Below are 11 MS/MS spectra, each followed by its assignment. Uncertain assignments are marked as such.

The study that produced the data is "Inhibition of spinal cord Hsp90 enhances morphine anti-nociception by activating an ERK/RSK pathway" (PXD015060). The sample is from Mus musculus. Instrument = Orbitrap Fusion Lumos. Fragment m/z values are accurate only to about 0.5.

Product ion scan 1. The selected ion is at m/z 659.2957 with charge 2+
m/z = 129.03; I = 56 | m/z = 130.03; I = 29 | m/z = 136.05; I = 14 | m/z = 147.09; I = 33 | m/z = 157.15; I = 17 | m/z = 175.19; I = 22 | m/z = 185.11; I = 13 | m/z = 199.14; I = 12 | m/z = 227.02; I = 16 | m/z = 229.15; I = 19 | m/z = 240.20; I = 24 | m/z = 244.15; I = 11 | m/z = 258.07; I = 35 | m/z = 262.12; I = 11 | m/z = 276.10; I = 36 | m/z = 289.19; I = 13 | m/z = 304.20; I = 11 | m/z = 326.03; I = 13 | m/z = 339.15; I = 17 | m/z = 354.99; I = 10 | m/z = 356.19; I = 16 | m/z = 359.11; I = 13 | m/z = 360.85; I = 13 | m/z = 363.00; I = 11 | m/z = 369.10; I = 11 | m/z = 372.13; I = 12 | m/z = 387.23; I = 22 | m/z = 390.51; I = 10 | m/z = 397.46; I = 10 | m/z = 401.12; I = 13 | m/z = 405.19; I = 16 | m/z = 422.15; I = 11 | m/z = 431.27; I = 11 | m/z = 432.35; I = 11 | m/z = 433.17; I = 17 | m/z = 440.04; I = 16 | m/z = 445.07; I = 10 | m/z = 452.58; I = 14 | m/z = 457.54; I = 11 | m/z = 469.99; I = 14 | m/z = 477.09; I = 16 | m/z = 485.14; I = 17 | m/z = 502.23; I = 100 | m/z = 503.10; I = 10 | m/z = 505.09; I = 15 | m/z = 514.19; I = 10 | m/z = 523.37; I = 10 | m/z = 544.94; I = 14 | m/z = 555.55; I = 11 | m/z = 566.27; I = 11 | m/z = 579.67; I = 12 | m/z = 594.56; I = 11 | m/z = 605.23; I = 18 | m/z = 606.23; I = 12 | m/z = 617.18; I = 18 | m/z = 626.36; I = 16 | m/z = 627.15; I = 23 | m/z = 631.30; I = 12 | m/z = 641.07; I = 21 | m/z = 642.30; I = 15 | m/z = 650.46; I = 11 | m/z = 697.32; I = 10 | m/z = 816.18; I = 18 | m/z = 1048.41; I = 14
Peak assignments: no assignments
Ranking: unknown

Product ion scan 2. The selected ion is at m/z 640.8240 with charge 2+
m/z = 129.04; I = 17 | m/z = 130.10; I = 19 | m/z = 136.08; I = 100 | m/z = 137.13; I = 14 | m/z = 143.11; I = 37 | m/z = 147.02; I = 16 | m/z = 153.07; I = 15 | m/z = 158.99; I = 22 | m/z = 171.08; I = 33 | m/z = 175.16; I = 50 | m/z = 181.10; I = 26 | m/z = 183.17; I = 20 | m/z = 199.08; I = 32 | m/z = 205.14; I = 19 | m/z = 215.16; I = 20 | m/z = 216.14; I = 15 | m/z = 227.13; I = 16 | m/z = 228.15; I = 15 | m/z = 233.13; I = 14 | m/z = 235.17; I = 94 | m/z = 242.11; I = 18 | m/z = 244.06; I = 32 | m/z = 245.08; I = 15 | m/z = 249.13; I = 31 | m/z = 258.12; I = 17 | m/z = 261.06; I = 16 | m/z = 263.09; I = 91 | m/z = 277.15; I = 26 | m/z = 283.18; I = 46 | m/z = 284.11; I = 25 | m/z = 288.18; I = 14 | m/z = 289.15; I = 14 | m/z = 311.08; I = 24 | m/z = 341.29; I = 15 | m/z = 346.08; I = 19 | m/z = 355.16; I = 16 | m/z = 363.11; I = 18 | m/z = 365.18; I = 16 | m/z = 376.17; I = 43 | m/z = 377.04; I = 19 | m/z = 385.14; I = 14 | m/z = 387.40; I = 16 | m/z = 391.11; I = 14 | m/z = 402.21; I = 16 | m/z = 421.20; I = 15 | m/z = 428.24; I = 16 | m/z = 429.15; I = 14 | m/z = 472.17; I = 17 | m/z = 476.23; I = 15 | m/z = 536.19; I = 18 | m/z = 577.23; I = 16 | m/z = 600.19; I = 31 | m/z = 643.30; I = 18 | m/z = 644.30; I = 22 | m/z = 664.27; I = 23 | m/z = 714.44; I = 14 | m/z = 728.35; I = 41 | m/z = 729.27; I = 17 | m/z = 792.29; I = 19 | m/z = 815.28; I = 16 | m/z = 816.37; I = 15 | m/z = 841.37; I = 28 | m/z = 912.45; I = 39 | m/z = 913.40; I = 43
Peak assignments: no assignments
Ranking: no confident match

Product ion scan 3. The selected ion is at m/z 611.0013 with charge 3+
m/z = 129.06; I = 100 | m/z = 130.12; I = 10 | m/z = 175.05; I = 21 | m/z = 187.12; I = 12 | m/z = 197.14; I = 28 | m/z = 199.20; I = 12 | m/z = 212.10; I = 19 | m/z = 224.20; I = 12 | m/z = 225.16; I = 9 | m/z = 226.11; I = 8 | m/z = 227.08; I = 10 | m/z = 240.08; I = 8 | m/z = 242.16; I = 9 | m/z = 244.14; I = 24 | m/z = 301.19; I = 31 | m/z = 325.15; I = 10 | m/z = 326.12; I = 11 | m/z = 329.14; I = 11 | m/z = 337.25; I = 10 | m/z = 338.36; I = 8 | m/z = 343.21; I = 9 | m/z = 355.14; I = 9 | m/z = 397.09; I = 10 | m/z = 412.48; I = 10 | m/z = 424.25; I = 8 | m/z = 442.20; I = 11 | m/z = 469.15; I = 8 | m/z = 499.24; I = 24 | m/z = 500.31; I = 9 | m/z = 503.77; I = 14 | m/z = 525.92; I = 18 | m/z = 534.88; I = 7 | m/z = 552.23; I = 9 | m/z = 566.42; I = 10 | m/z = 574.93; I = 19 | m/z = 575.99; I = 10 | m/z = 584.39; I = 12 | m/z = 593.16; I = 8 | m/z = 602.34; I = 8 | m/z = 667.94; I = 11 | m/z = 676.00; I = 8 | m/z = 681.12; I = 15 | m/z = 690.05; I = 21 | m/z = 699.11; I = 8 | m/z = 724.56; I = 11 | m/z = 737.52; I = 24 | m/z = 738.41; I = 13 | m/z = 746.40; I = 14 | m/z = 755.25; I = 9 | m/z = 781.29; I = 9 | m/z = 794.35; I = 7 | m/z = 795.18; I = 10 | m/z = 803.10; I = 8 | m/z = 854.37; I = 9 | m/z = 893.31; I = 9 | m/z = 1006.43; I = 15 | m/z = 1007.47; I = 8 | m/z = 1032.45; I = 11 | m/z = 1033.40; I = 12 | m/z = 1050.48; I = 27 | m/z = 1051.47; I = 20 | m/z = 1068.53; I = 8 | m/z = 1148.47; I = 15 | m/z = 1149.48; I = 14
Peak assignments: y2 (244.14); y3 (301.19); y5 (499.24); y10 (1148.47); b2 (242.16); b6 (584.39); y1-H2O (129.06); y2-NH3 (227.08); y14-H3PO4(2+) (690.05); y15-H3PO4(2+) (746.40); y16-H3PO4(2+) (803.10); b2-H2O (224.20); b3-H2O (337.25); y5 13C (500.31)
Ranking:
- KLIGTAVPQRTS[+79.9663]PTGPK [favoured]
- KLIGTAVPQRT[+79.9663]SPTGPK [outside chance]
- KLIGT[+79.9663]AVPQRTSPTGPK [outside chance]
The doubt is over which residue is modified.
Source protein: Microtubule-associated protein RP/EB family member 3 (Mapre3, Q6PER3)

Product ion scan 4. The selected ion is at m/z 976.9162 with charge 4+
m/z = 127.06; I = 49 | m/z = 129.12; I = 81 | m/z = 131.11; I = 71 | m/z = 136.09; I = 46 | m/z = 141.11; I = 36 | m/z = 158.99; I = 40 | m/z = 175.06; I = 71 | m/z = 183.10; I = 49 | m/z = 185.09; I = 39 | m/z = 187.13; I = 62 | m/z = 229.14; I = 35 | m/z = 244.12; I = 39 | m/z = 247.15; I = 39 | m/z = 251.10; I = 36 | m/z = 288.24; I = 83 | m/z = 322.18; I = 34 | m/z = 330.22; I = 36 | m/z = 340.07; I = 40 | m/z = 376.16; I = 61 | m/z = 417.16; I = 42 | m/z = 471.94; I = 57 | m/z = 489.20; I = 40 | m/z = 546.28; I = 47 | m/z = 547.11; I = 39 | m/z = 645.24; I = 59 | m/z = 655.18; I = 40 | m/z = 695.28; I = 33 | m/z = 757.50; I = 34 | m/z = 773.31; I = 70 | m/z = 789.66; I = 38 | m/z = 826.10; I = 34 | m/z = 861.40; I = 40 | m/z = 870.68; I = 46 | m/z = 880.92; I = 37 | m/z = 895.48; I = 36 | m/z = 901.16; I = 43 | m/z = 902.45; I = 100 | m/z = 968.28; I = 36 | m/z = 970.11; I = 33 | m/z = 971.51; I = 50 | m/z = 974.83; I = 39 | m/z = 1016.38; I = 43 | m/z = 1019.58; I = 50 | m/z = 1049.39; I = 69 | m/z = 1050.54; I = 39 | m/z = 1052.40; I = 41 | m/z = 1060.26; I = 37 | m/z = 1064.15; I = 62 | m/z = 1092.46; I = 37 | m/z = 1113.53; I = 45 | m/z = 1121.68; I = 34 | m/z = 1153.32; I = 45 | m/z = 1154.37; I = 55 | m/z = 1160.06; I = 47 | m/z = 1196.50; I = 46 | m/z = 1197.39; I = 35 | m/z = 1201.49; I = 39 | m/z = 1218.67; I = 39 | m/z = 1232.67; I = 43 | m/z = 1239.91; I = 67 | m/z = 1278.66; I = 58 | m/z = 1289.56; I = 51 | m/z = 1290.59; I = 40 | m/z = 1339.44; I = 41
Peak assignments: no assignments
Ranking: no peptide assigned

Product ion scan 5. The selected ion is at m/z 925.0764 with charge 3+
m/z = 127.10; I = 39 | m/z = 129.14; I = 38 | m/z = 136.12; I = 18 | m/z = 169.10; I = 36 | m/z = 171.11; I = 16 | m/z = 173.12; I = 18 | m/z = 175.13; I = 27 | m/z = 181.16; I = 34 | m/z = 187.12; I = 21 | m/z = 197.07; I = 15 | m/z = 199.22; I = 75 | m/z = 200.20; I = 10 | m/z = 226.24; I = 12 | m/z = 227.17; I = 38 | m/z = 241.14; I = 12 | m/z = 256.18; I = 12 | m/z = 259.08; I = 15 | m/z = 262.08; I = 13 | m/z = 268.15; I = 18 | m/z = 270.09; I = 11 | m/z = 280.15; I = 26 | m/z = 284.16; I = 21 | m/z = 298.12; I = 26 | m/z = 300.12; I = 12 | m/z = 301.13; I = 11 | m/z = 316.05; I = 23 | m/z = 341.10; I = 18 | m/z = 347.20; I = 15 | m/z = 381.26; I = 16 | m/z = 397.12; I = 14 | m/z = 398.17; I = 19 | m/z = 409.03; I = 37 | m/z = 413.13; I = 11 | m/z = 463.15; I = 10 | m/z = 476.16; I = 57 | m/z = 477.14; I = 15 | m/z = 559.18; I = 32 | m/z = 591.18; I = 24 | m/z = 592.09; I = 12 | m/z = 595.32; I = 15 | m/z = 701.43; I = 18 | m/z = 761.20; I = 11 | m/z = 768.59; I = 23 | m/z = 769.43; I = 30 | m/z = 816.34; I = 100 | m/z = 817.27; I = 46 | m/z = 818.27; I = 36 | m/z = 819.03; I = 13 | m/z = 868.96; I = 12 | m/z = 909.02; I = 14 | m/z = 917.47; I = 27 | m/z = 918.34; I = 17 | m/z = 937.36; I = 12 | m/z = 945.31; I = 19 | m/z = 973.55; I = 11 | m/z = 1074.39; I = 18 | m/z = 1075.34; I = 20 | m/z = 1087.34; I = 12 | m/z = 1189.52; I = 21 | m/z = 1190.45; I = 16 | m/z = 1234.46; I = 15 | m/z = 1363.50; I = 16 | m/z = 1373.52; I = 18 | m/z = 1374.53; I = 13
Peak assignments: no assignments
Ranking: unknown

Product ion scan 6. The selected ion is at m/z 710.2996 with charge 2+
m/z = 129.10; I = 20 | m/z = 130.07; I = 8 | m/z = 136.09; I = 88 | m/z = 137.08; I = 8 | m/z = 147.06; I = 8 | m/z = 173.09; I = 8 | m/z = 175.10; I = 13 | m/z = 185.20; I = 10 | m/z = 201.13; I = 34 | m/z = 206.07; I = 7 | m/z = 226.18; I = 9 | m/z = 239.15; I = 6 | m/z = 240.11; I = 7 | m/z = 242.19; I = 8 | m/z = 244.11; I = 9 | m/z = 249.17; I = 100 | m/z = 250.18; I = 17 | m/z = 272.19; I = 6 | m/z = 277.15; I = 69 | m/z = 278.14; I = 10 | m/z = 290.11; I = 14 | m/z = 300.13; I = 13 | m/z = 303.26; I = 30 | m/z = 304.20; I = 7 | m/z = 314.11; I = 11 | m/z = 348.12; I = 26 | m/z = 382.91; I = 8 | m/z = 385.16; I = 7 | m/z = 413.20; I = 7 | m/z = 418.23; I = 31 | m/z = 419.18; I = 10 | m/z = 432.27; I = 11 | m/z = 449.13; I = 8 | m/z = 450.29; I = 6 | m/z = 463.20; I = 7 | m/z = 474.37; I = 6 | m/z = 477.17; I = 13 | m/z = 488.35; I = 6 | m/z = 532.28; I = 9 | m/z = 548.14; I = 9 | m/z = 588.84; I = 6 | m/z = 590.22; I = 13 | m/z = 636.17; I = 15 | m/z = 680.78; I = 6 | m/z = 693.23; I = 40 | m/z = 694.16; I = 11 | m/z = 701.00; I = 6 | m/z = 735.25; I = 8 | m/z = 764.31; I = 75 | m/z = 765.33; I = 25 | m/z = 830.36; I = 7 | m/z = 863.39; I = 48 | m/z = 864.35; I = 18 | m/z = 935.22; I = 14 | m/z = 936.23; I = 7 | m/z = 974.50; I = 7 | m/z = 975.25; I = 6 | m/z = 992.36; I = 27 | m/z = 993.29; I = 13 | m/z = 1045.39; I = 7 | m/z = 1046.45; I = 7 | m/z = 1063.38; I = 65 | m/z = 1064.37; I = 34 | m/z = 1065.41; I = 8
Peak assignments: y1 (147.06); y2 (303.26); y3 (418.23); y5 (590.22); y6 (693.23); y7 (764.31); y7(2+) (382.91); y8 (863.39); y8(2+) (432.27); y9 (992.36); y10 (1063.38); y10(2+) (532.28); y11(2+) (588.84); b7 (830.36); y1-H2O (129.10); y10-H2O (1045.39); y3 13C (419.18); y6 13C (694.16); y7 13C (765.33); y8 13C (864.35); y9 13C (993.29); y10 13C (1064.37)
Ranking:
- Y[+79.9663]LAEVACGDDRK [secure]
Source protein: 14-3-3 protein theta (Ywhaq, P68254); Residues whose order the peaks leave open: G8-D9

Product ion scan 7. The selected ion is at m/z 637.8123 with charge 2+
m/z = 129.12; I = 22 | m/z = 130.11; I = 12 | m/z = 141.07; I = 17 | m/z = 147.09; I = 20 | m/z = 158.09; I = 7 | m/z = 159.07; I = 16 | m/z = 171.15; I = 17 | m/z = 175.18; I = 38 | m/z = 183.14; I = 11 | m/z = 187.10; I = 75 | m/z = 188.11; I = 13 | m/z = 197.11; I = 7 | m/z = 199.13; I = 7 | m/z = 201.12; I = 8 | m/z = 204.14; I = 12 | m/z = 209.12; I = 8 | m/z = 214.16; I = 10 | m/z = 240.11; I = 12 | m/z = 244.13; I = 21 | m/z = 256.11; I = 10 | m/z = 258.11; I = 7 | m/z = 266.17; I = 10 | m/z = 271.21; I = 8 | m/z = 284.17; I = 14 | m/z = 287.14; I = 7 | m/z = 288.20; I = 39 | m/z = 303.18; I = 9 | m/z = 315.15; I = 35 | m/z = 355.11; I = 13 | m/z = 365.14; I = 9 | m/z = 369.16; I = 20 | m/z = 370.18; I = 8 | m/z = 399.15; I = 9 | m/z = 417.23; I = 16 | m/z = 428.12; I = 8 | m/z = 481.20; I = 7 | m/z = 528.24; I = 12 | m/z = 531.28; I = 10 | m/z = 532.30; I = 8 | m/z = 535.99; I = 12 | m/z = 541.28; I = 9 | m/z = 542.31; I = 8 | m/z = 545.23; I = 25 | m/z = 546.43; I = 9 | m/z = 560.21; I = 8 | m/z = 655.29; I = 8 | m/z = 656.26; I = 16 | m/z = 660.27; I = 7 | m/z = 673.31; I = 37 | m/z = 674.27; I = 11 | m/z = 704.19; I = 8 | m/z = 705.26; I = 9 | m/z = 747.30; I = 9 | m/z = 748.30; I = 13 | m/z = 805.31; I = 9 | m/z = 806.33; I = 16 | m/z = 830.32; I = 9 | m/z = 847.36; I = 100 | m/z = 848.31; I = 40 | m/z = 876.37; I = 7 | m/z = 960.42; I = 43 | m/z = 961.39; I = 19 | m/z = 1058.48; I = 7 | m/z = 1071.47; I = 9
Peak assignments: y1 (147.09); y4 (528.24); y7 (847.36); y8 (960.42); b2 (315.15); b3 (428.12); b6 (747.30); y1-H2O (129.12); y5-H3PO4(2+) (244.13); y9-NH3 (1071.47); b5-NH3 (673.31); a2 (287.14); y7-NH3 or b7-H2O (830.32); b5-NH3 13C (674.27); y8 13C (961.39)
Ranking:
- WKIFDGTIS[+79.9663]K [probable]
Source protein: Angiotensin-converting enzyme-like protein Ace3 (Ace3, D0G895); Residues whose order the peaks leave open: W1-K2, F4-G6, T7-S9

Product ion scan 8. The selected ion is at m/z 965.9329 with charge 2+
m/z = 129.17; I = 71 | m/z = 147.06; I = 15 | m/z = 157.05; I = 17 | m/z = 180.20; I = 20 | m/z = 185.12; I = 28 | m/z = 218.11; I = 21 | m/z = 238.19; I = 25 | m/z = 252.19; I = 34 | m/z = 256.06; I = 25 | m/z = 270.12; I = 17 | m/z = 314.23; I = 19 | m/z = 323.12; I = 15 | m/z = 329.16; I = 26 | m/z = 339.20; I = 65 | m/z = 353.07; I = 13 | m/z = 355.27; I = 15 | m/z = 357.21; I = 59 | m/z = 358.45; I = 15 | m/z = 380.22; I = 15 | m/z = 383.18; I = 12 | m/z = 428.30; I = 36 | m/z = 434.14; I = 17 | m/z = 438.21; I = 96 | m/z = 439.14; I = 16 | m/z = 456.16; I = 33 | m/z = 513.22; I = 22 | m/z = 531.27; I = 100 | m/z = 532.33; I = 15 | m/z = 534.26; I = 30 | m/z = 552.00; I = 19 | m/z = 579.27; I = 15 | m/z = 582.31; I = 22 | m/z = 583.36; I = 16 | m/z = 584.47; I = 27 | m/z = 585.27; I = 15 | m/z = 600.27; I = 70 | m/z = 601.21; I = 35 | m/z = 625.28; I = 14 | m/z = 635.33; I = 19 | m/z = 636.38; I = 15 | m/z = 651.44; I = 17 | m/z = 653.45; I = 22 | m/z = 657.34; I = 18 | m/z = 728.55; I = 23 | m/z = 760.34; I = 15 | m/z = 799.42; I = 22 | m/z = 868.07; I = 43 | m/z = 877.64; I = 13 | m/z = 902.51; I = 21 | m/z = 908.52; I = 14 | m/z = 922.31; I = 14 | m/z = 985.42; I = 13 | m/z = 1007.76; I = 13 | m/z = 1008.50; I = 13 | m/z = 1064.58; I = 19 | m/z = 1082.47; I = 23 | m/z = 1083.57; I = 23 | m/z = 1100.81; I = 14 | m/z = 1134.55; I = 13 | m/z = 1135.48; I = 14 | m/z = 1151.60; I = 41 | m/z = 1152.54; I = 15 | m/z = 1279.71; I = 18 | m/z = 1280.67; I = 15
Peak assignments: y1 (147.06); y2 (218.11); y4 (434.14); y5 (531.27); y10 (1083.57); b2 (185.12); b3 (256.06); b4 (357.21); b5 (456.16); b6 (584.47); y1-H2O (129.17); y5-H2O (513.22); y6-H3PO4 (600.27); y7-H3PO4 (728.55); y8-H3PO4 (799.42); y9-H2O (1008.50); y10-H3PO4 (985.42); y11-H3PO4 (1082.47); b3-H2O (238.19); b4-H2O (339.20); b5-H2O (438.21); b7-H3PO4 (653.45); a2 (157.05); a5 (428.30); a4 or y3-H2O (329.16); b5-H2O 13C (439.14); y5 13C (532.33); y6-H3PO4 13C (601.21)
Ranking:
- SPATVKS[+79.9663]PGEAKS[+79.9663]PSEAK [secure]
Source protein: Neurofilament heavy polypeptide (Nefh, P19246); Residues whose order the peaks leave open: S1-P2, S7-P8, G9-S13, S15-E16

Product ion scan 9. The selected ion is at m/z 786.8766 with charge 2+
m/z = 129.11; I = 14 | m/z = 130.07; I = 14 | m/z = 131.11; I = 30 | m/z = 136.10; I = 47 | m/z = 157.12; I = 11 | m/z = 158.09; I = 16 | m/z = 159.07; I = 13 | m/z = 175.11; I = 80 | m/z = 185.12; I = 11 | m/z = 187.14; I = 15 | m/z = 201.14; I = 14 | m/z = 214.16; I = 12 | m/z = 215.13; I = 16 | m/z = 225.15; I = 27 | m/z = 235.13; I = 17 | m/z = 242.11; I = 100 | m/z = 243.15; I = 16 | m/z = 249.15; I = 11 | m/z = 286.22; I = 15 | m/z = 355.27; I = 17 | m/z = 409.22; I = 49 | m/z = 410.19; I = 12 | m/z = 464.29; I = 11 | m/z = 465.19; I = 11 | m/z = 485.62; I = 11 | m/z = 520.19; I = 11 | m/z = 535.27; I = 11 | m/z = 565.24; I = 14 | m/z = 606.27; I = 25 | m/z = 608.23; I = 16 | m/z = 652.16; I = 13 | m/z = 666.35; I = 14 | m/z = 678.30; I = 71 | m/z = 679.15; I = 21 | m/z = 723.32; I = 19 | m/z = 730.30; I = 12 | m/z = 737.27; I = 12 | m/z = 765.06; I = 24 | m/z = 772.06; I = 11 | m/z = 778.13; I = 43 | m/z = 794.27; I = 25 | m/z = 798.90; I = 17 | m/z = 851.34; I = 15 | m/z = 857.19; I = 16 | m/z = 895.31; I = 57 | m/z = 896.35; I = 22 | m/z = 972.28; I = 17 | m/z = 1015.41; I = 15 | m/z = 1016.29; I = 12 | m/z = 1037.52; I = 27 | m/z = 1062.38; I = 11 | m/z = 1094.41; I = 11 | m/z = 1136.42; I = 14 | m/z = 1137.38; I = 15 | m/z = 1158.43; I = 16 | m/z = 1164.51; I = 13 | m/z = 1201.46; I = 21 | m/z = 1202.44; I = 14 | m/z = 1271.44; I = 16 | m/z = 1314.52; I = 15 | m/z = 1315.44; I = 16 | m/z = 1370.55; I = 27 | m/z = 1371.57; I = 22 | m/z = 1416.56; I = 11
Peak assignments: y1 (175.11); y4 (535.27); y11(2+) (666.35); b2 (242.11); b5 (652.16); b6 (723.32); y1-H2O (157.12); y1-NH3 (158.09); y2-NH3 (286.22); y10-NH3 (1158.43); y11-NH3 (1314.52); b2-NH3 (225.15); a2 (214.16); prec-H2O(2+) (778.13)
Ranking:
- QLRSS[+79.9663]AVDTTMKR [uncertain]
- QLRSSAVDT[+79.9663]TMKR [outside chance]
- QLRS[+79.9663]SAVDTTMKR [outside chance]
The doubt is over which residue is modified.

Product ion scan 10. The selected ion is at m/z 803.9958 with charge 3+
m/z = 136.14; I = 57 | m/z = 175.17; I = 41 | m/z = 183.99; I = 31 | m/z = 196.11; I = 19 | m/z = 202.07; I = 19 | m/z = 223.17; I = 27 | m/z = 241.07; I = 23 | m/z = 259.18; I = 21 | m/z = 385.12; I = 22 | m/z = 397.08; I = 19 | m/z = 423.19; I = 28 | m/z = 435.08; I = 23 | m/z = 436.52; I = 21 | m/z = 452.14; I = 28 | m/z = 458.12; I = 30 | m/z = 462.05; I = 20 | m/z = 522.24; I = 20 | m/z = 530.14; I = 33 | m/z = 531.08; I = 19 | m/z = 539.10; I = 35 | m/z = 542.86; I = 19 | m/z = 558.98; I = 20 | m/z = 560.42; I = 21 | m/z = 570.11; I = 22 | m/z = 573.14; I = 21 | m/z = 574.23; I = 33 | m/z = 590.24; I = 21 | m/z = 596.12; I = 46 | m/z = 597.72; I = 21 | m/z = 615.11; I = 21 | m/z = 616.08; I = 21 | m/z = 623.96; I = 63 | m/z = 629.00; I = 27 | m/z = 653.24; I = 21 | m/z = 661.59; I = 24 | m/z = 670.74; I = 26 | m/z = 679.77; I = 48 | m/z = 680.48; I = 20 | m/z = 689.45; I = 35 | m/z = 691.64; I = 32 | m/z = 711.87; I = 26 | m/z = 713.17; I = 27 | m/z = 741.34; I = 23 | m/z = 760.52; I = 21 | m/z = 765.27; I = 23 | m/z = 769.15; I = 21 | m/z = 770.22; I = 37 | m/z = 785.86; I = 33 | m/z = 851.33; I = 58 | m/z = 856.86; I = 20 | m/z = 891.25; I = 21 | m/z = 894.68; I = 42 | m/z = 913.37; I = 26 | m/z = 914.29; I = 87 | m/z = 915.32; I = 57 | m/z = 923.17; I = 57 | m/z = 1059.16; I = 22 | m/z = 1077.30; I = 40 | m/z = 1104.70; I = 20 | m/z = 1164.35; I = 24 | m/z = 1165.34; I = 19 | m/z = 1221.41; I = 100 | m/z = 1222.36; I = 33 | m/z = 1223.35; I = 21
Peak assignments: no assignments
Ranking: no confident match

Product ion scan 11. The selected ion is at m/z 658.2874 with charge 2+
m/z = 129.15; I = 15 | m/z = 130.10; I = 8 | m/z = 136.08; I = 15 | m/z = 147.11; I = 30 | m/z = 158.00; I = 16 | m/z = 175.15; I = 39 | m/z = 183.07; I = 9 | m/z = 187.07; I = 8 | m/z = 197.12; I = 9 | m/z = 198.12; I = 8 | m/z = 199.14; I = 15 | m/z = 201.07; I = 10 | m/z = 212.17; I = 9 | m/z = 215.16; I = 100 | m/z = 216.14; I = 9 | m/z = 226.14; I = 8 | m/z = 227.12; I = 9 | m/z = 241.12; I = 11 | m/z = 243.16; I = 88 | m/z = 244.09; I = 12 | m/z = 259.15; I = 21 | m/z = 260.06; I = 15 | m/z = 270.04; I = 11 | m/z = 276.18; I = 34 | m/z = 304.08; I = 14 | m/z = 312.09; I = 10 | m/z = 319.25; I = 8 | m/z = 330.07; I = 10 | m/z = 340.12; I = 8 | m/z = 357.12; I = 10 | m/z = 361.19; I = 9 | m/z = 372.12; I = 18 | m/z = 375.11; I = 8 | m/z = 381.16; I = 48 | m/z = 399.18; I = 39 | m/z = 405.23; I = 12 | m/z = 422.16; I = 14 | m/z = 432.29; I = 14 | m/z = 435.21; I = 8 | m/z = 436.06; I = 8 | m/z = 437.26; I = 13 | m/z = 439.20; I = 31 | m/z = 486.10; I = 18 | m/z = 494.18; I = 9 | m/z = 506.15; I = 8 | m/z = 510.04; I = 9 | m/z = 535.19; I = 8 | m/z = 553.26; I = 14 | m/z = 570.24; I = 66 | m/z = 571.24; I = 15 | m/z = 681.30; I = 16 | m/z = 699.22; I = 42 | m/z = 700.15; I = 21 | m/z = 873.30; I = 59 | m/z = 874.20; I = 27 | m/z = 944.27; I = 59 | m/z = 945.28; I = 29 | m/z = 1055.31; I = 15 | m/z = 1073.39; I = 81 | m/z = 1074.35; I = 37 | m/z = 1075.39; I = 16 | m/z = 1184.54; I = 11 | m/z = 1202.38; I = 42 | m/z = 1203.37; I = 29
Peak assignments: y1 (147.11); y2 (276.18); y4 (571.24); y5 (699.22); y8 (944.27); y9 (1073.39); y1-H2O (129.15); y2-NH3 (259.15); y4-H2O (553.26); y5-H2O (681.30); y5 13C (700.15); y8 13C (945.28); y9 13C (1074.35)
Ranking:
- LGAESSAQQS[+79.9663]EK isolated at M+1 [secure]
Residues whose order the peaks leave open: L1-A3, S5-A7, Q9-S10